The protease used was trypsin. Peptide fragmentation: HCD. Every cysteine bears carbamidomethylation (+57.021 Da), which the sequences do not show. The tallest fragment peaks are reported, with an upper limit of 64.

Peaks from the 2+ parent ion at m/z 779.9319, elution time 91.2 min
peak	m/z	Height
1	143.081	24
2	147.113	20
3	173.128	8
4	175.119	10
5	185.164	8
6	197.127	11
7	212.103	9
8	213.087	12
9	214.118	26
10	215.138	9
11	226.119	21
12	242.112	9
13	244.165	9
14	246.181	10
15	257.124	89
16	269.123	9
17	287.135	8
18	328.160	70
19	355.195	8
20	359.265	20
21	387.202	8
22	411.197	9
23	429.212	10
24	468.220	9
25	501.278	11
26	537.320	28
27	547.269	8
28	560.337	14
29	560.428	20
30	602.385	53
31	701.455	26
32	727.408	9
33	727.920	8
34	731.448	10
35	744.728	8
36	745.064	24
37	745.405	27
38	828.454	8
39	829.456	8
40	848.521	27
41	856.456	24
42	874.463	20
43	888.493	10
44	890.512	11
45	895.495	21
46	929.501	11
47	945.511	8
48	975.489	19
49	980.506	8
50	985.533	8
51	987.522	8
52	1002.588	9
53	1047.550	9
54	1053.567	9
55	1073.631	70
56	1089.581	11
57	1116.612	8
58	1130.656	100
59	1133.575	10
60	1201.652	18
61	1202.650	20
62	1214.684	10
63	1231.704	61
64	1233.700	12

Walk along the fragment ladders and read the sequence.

In neutral form, the 2+ precursor at m/z 779.9319 has a mass of 1557.849 Da.

y ladder from the C-terminus, baseline water + proton = 19.018:
y1 147.113: +128.095 = K
y2 246.181: +99.068 = V
y3 359.265: +113.084 = L/I
y(n) 602.385: +243.120 = tentatively D + K, or G + W, or R + S, order unknown
y(n) 701.455: +99.070 = V
y(n) 848.521: +147.066 = F
y(n) 1073.631: +225.110 = tentatively P + Q, order unknown
y(n) 1130.656: +57.025 = G
y(n) 1231.704: +101.048 = T
Step from the last y ion to MH+: 327.15 = a stretch that the mass alone does not identify

Take a proton (1.007) as the start and read the b series from the N-terminus:
b(n) 143.081: +142.074 = possibly A + A
b(n) 257.124: +114.043 = N
b(n) 328.160: +71.036 = A
b(n) 429.212: +101.052 = T

So far the sequence reads (142.074 Da)NATG(225.110 Da)FV(243.120 Da)LVK, with masses in place of the unread parts. Read L as L or I.

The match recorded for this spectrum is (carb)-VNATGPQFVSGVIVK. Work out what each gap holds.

(carb)-V accounts for the 142.074 gap (calc. 142.074).
PQ accounts for the 225.110 gap (calc. 225.111).
SGV accounts for the 243.120 gap (calc. 243.122).
Peptide mass: 1557.851 Da (calculated).

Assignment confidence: very strong, 99%
Explained peaks:
143.081 b_1
147.113 y_1
226.119 internal PQ
246.181 y_2
257.124 b_2
269.123 internal NAT-H2O
287.135 internal NAT
328.160 b_3
359.265 y_3
411.197 b_4-H2O
429.212 b_4
468.220 b_5-H2O
537.320 y_10 2+
602.385 y_6
701.455 y_7
848.521 y_8
1073.631 y_10
1130.656 y_11
1214.684 y_12-NH3
1231.704 y_12